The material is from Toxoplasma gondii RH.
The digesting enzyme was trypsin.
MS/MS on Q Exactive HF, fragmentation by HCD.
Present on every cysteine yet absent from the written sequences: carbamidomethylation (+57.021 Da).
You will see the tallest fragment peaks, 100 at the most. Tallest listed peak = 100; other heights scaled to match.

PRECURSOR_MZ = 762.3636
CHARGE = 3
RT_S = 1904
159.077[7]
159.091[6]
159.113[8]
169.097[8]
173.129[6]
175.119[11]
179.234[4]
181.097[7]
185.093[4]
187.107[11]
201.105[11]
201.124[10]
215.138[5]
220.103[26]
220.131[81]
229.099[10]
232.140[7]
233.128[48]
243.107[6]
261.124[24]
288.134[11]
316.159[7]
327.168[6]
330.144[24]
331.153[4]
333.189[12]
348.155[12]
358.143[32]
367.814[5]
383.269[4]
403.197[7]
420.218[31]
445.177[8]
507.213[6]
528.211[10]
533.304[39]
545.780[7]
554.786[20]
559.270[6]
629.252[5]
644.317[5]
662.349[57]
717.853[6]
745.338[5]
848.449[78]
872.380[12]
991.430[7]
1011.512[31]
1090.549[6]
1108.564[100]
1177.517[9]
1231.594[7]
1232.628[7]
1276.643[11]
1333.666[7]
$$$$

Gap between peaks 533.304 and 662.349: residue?
The separation is 129.045, consistent with glutamate (E) at residue mass 129.043.

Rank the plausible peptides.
{"ASFPMESTTGPAPYSVELSTGR": "99%"}

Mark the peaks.
159.077  b2
159.113  int SV-CO
169.097  int PA
173.129  int LS-CO
175.119  y1
187.107  int SV
201.105  int PM-CO
201.124  int LS
229.099  int PM
232.140  y2
233.128  int PY-CO
261.124  int PY
288.134  b3-H2O
316.159  y3-NH3
327.168  int TGPA
330.144  int PYS-H2O
333.189  y3
348.155  int PYS
358.143  int PME
403.197  b4
420.218  y4
445.177  int PMES
533.304  y5
545.780  y10-H2O++
554.786  y10++
662.349  y6
717.853  y14++
848.449  y8
991.430  b10-H2O
1011.512  y9
1090.549  y10-H2O
1108.564  y10
1177.517  b12
1276.643  y12
1333.666  y13

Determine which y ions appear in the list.
y1, y2, y3, y4, y5, y6, y8, y9, y10, y12, y13 and y14.

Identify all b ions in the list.
b2, b4 and b12.

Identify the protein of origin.
M16 family peptidase, putative (BN1205_017120, A0A0F7UYU2), residues 955 to 976 (not unique: other genes encoding it, 1).